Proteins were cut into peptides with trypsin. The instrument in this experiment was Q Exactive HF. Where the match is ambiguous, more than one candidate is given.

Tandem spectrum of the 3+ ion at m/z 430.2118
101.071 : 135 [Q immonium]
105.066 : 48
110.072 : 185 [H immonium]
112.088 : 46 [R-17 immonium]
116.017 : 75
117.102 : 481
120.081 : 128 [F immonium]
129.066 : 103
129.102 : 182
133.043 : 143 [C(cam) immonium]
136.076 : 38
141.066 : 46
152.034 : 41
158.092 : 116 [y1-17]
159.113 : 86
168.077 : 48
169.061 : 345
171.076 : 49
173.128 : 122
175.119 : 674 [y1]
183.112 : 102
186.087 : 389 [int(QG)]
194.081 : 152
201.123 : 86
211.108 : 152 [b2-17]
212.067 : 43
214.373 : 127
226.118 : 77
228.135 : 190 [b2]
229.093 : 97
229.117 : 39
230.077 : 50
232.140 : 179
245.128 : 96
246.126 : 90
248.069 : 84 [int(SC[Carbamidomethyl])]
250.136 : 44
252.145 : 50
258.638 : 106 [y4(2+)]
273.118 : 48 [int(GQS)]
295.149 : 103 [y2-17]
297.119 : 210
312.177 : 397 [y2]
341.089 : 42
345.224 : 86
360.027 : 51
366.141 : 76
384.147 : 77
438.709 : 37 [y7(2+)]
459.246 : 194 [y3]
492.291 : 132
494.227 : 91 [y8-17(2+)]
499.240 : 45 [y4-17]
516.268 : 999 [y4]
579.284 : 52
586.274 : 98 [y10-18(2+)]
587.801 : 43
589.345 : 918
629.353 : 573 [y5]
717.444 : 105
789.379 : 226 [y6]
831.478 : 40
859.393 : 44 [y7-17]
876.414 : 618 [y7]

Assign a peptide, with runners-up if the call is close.
- VQGQSC[Carbamidomethyl]LGFHR (99%)

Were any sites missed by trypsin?
None.

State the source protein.
Peroxidasin (DPMN_039541, A0A9D4CW58), residues 413 to 423 (not unique: other genes encoding it, 2).